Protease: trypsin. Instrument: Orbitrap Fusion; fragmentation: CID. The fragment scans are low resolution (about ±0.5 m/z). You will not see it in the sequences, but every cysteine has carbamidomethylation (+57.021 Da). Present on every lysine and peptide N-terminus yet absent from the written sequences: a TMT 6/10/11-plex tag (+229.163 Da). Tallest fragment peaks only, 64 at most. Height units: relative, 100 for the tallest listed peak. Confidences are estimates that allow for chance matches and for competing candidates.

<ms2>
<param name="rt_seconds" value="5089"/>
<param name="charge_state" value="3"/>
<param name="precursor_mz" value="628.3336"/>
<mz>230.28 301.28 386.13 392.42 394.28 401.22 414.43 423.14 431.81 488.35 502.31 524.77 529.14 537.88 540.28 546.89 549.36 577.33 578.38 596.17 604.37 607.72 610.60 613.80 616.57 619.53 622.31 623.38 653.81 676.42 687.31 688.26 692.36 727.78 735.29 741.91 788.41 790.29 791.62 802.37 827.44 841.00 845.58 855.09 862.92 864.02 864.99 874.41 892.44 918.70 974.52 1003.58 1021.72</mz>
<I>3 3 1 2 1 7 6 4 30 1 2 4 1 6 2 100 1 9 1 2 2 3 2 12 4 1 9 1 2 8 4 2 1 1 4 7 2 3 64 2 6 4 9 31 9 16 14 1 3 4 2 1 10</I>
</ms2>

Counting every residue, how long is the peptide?
14 amino acid residues.

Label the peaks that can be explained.
y9^2 546.89
b5 791.62
b13^2 855.09
y7^2 431.81
b7 1021.72
y7-NH3 845.58
b3 577.33
b4 676.42
b11^2 741.91
y3 401.22
b2 414.43
y9-H2O^2 537.88
b1 301.28
b6 892.44
y10^2 604.37
b3 iso1 578.38

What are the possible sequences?
ALYVDTEGTFRPER (confidence 0.99)

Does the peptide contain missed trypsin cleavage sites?
Missed sites: 0.